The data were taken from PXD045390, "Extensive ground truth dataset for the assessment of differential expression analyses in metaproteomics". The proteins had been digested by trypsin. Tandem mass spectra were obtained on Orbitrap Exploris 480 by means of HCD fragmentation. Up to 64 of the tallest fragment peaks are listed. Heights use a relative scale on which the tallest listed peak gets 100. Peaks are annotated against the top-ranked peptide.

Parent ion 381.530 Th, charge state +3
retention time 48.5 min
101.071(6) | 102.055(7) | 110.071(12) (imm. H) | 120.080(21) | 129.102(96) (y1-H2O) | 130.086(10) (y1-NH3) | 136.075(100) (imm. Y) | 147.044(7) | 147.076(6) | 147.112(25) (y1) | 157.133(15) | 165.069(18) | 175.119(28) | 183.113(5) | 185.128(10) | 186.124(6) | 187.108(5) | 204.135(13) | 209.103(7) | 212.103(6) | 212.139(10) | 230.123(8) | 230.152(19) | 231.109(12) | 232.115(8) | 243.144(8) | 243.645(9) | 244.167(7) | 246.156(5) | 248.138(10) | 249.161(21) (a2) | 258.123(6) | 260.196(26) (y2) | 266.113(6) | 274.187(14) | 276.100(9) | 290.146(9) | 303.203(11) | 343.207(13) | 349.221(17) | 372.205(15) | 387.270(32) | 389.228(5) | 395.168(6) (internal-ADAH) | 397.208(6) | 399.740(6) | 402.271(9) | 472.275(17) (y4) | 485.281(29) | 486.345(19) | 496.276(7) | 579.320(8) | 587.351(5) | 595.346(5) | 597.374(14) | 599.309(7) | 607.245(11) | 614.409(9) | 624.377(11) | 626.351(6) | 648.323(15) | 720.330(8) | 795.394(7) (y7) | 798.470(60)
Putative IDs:
  YLADAHPDIK - 90%
Monoisotopic mass: 1141.5768 Da
Explained intensity: 34%
Cleavages seen: 4 of 9
Observed mass: 1141.568 Da
Another precursor seems to contribute: ITKPGEIVVGK/3 at m/z 380.90, with 204.135: y2 | 303.203: y3 | 402.271: y4 | 626.351: b6 | 798.470: y8